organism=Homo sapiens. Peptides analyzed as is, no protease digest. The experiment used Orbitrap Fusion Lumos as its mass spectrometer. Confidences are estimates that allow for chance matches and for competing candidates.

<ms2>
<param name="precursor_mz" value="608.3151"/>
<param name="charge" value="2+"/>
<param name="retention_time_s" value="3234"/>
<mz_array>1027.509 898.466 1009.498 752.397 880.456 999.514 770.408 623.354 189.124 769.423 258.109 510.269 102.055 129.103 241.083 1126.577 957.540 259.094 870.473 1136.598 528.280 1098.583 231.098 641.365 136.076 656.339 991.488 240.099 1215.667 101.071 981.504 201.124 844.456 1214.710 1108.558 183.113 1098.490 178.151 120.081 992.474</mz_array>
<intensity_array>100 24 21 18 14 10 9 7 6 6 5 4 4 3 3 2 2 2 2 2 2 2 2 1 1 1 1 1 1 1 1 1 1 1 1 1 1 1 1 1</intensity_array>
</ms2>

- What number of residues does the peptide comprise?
  10 residues long.

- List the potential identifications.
    EELRLEQEVA 99%

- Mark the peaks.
  189.124 is y2 +VA; 844.456 is y7; 957.540 is y8 +L; 259.094 is b2 +EE; 528.280 is b4 +LR; 641.365 is b5 +L; 770.408 is b6 +E; 898.466 is b7 +Q; 1027.509 is b8 +E; 1126.577 is b9 +V; 241.083 is b2-H2O; 510.269 is b4-H2O; 623.354 is b5-H2O; 752.397 is b6-H2O; 880.456 is b7-H2O; 1009.498 is b8-H2O; 1108.558 is b9-H2O; 102.055 is a1; 231.098 is a2; 870.473 is a7; 999.514 is a8; 1098.583 is a9; 240.099 is int EQ-H2O; 258.109 is int EQ; 101.071 is Q immonium

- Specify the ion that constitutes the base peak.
  The peak at m/z 1027.509 is b8: the first 8 residues (EELRLEQE), charge 1+.

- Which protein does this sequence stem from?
  Rootletin (CROCC, Q5TZA2), residues 791 to 800.

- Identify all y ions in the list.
  y2, y7 and y8.